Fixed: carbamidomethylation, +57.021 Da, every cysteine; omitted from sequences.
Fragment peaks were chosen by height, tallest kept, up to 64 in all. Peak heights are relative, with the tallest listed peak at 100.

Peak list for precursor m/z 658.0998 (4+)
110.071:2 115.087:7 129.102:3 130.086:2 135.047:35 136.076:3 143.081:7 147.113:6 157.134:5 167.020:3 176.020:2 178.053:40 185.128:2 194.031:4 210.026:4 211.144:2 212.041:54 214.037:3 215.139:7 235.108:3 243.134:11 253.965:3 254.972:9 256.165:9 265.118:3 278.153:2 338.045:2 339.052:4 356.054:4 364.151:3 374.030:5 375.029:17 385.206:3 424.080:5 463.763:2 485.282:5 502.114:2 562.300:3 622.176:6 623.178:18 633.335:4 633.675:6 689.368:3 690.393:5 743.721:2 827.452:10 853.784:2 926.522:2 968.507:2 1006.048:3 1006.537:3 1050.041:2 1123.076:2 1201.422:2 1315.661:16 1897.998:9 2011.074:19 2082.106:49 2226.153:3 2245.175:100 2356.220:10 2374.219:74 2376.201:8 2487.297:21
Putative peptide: AAIEYAIANDRDSVTLVHKGNIMK - secure, 99%
Calculated mass: 2628.3694 Da
Precursor error: +0.3 ppm
Matched intensity: 58%
Cleavages seen: 12 of 23
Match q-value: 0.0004
Protein: Isocitrate dehydrogenase [NADP] (icd, P08200)
Protein positions: 212-235
Taxon: Escherichia coli
Measured neutral mass: 2628.370 Da
Residues whose order the peaks leave open: A8-L16, G20-I22
Explained peaks: 110.071: immonium H | 115.087: a2 | 129.102: y1-H2O | 130.086: y1-NH3 | 136.076: immonium Y | 143.081: b2 | 147.113: y1 | 157.134: AI-CO internal | 185.128: AI internal | 215.139: TL internal | 235.108: YA internal | 243.134: IE internal | 256.165: b3 | 278.153: y2 | 364.151: EYA internal | 385.206: b4 | 463.763: y8²⁺ | 562.300: y5 | 633.335: y17³⁺ | 690.393: y6 | 827.452: y7 | 926.522: y8 | 1006.048: y18²⁺ | 1897.998: y17 | 2011.074: y18 | 2082.106: y19 | 2245.175: y20 | 2356.220: y21-H2O | 2374.219: y21 | 2487.297: y22

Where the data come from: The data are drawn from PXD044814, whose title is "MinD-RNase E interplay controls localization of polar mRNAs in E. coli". organism=Escherichia coli. Sample conditions: strain: chi1488 (minicell-producing); material: minicells (cell poles); extract: anti-GFP pull-down of MS2-GFP-bound RNA, on-bead tryptic digest. The peptides come from proteins digested with trypsin. Mass spectrometer used: Q Exactive Plus. Processing: isotope clusters collapsed and converted to charge 1; other peaks left as measured.